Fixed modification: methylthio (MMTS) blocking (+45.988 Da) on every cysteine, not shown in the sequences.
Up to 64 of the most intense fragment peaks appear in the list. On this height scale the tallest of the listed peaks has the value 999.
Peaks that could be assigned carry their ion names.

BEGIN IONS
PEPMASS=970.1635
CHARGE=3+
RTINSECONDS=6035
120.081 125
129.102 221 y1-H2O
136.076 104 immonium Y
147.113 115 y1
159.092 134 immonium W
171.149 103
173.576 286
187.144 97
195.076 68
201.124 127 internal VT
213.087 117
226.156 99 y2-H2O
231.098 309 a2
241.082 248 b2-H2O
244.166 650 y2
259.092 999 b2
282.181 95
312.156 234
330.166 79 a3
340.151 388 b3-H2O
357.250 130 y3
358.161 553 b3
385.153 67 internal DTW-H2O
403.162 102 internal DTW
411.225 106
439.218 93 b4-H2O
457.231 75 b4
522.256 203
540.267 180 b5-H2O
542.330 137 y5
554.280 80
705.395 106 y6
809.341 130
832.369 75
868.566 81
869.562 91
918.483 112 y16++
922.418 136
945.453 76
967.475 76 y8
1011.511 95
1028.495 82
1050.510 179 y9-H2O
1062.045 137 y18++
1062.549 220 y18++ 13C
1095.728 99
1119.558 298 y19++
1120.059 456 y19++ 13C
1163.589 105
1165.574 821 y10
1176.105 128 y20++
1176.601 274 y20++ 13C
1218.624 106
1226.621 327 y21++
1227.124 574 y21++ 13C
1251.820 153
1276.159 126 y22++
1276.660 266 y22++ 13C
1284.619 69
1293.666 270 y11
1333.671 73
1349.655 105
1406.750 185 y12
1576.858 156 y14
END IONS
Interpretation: EEVVTIDTWMQGLLKPTCLYGQLPK
Estimated confidence: very high, 99%
PTMs: only the fixed ones
Monoisotopic mass: 2907.4584 Da
Precursor mass error: +3.5 ppm
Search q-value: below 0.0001
Stretches of unproven order: T8-W9, M10-Q11, G12-L13, P16-T17, C18-L19, G21-Q22

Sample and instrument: The biological material was derived from Mus musculus. Lacrimal glands lysed in 8 M urea buffer, sonicated; 200 µg protein digested with trypsin/Lys-C on S-Trap; nanoLC (C18, 120 min gradient) on Orbitrap Fusion, DDA top-20 HCD, label-free quantitation. For digestion, trypsin was used. Acquisition details: instrument Orbitrap Fusion ETD, fragmentation HCD.